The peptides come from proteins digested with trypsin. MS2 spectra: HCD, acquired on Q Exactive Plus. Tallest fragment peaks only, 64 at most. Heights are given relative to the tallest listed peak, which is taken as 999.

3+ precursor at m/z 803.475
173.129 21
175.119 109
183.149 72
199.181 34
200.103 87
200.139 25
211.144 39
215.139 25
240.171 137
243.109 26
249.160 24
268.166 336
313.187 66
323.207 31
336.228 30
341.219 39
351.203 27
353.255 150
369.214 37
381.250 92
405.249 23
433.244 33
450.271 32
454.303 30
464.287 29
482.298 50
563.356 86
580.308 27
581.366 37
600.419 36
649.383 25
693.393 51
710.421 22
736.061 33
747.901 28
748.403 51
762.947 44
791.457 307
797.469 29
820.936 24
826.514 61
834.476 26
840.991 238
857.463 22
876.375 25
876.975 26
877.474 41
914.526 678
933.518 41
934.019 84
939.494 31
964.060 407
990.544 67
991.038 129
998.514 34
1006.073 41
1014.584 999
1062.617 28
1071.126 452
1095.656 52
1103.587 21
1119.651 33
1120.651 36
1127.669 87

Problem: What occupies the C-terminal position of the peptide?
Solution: R, that is, arginine.

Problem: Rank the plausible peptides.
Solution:
1) GPIITVFVGNISERVPEALLKR [0.99]

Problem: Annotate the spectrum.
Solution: y18^2 1014.58, y16^2 914.53, y19^2 1071.13, y17^2 964.06, b3 268.17, y14^2 791.46, y15^2 840.99, a4 353.26, a3 240.17, y1 175.12, b4 381.25, y20^2 1127.67, b6-H2O 563.36, internal PI-CO 183.15, y7 826.51, b5 482.30, y13^2 762.95, y18-NH3^2 1006.07, internal PI 211.14, b6 581.37, y5 600.42, a5 454.30, precursor-H2O^3 797.47, b5-H2O 464.29, y19-NH3^2 1062.62, internal IT 215.14, y11^2 649.38, y3-NH3^2 200.14, y7-NH3^2 405.25, b7-H2O 710.42